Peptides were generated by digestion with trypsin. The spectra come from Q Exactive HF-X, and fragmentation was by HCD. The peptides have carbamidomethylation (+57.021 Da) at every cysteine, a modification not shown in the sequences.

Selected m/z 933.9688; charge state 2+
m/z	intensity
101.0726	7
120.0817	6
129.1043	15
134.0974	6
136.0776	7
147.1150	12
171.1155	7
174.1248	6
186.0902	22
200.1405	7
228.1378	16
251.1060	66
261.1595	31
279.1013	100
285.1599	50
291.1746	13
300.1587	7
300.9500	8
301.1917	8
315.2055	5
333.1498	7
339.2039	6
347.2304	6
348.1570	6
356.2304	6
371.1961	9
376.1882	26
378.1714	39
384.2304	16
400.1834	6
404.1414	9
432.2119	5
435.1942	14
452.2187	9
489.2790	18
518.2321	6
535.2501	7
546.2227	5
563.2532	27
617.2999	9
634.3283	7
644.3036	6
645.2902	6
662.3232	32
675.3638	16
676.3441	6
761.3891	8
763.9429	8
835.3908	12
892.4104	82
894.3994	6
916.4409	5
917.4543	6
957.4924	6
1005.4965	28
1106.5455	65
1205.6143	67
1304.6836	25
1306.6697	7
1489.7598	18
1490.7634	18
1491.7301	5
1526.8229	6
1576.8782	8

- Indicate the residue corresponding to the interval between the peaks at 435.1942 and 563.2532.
  The spacing of 128.0590 matches glutamine (Q), whose residue mass is 128.0586.

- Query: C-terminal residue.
  Lysine (K)

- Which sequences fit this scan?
  DYVGQVVTIGCWLDNK (confidence 0.99)

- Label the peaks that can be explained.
  101.0726 = Imm-Q, 129.1043 = y_1-18, 136.0776 = Imm-Y, 147.1150 = y_1, 171.1155 = internal-IG, 186.0902 = internal-GQ, 200.1405 = internal-QV-28, 228.1378 = internal-QV, 251.1060 = a_2, 261.1595 = y_2, 279.1013 = b_2, 285.1599 = internal-VGQ, 376.1882 = y_3, 378.1714 = b_3, 384.2304 = internal-VGQV, 404.1414 = internal-GCW, 435.1942 = b_4, 546.2227 = b_5-17, 563.2532 = b_5, 634.3283 = a_6, 645.2902 = b_6-17, 662.3232 = b_6, 761.3891 = b_7, 835.3908 = y_6, 892.4104 = y_7, 1005.4965 = y_8, 1106.5455 = y_9, 1205.6143 = y_10, 1304.6836 = y_11, 1489.7598 = y_13, 1490.7634 = y_13 M+1